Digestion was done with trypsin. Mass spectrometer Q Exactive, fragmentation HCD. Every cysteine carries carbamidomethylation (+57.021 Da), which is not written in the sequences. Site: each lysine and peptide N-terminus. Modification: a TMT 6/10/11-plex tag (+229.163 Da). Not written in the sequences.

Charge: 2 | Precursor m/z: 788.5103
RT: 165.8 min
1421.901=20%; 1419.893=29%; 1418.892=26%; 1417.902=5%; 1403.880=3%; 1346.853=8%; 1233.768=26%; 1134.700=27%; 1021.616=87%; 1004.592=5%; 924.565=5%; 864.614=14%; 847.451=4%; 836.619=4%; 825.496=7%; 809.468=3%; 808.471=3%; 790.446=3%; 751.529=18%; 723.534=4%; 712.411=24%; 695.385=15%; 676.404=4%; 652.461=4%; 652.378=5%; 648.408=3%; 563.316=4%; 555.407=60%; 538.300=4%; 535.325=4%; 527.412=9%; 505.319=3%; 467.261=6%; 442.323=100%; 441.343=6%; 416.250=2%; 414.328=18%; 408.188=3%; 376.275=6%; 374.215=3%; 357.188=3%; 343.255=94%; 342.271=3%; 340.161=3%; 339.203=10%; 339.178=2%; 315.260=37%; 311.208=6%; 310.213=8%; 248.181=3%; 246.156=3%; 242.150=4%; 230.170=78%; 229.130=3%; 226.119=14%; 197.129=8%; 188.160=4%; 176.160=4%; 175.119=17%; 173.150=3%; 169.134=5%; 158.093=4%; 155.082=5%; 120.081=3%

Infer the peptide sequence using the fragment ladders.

Charge 2+ and m/z 788.5103 put the neutral mass of the precursor at 1575.006 Da.

y ladder from the C-terminus, baseline water + proton = 19.018:
y1 175.119: +156.101 = R
y2 246.156: +71.037 = A
y3 374.215: +128.059 = Q
y ion 712.411: +338.196 = a gap of unknown composition
y ion 825.496: +113.085 = L/I
y ion 924.565: +99.069 = V
y ion 1021.616: +97.051 = P
y ion 1134.700: +113.084 = L/I
y ion 1233.768: +99.068 = V
Step from the last y ion to MH+: 342.25 = L/I with the terminal +229.16

b series, reading in from the N-terminus, initial value a proton (1.007):
b1 343.255: +342.248 = L/I with the terminal +229.16
b2 442.323: +99.068 = V
b3 555.407: +113.084 = L/I
b4 652.461: +97.054 = P
b5 751.529: +99.068 = V
b6 864.614: +113.085 = L/I

That gives LVLPVL[338.196 Da]QAR; these steps do not settle the rest. L stands for leucine or isoleucine, which have the same mass.

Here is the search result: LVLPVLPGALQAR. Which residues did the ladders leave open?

- PGAL: calculated 338.195, observed 338.196
Whole peptide: calculated 1575.007 Da, measured 1575.006.

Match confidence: secure, 99%
Peak identities: {"155.082": "int(PG)", "158.093": "y_1-NH3", "169.134": "int(PV-CO)", "175.119": "y_1", "197.129": "int(PV)", "226.119": "int(PGA)", "229.130": "y_2-NH3", "230.170": "whole tag", "242.150": "int(LQ)", "246.156": "y_2", "310.213": "int(VLP)", "315.260": "a_1", "339.203": "int(LPGA)", "343.255": "b_1", "357.188": "y_3-NH3", "374.215": "y_3", "414.328": "a_2", "442.323": "b_2", "467.261": "int(PGALQ)", "527.412": "a_3", "535.325": "int(PVLPGA)", "538.300": "int(PGALQA)", "555.407": "b_3", "652.461": "b_4", "695.385": "y_7-NH3", "712.411": "y_7", "723.534": "a_5", "751.529": "b_5", "808.471": "y_8-NH3", "809.468": "y_8-NH3 isotope", "825.496": "y_8", "836.619": "a_6", "864.614": "b_6", "924.565": "y_9", "1004.592": "y_10-NH3", "1021.616": "y_10", "1134.700": "y_11", "1233.768": "y_12"}